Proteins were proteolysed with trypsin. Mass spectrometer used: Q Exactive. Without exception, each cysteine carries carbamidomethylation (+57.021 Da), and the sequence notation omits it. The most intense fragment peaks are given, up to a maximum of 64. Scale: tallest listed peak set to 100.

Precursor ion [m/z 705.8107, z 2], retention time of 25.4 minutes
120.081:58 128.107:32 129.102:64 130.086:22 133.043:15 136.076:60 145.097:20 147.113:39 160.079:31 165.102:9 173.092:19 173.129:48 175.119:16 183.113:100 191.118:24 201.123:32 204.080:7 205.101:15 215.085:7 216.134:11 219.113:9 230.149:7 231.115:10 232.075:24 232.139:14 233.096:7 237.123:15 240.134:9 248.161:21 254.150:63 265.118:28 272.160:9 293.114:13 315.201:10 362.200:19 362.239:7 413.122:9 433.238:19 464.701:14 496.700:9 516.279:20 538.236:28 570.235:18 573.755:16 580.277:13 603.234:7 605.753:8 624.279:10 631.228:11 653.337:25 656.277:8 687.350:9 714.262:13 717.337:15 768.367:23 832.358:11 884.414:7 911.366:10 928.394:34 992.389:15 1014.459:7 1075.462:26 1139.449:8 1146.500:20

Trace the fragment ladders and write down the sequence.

A precursor at m/z 705.8107 with charge 2+ means a neutral mass of 1409.607 Da.

Series: y; read from: C-terminus; start: water plus a proton (19.018):
y1 147.113: +128.095 = K
y2 248.161: +101.048 = T
y3 362.200: +114.039 = N
y4 433.238: +71.038 = A
y5 580.277: +147.039 = M(+15.99)
y6 717.337: +137.060 = H
y7 832.358: +115.021 = D
y8 992.389: +160.031 = C(+57.02)
y9 1139.449: +147.060 = F
Delta mass, final y ion to intact peptide (MH+): 271.17 = residues left unassigned

Take a proton (1.007) as the start and read the b series from the N-terminus:
b2 201.123: +200.116 = possibly L/I + S, or T + V
b3 272.160: +71.037 = A

Result: [200.116 Da]AFCDHM(+15.99)ANTK, incomplete where a mass is shown.

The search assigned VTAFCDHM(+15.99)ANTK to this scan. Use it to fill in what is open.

VT weighs 200.116, for the gap of 200.116.
The peptide's calculated mass is 1409.607 Da.

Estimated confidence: near certain
Annotated peaks: Imm-F = 120.081; y1-H2O = 129.102; y1-NH3 = 130.086; Imm-C(cam) = 133.043; internal-TA-CO = 145.097; y1 = 147.113; internal-TA = 173.092; a2 = 173.129; b2-H2O = 183.113; internal-AF-CO = 191.118; b2 = 201.123; internal-AF = 219.113; y2-H2O = 230.149; y2 = 248.161; b3-H2O = 254.150; b3 = 272.160; y3 = 362.200; internal-CDH = 413.122; y4 = 433.238; y8-CH4SO++ = 464.701; y8++ = 496.700; y5-CH4SO = 516.279; y9-CH4SO++ = 538.236; y9++ = 570.235; y10-CH4SO++ = 573.755; y5 = 580.277; y10++ = 605.753; y11-CH4SO++ = 624.279; y6-CH4SO = 653.337; y11++ = 656.277; y6 = 717.337; y7-CH4SO = 768.367; y7 = 832.358; y8-CH4SO = 928.394; y8 = 992.389; y9-CH4SO = 1075.462; y9 = 1139.449; y10-CH4SO = 1146.500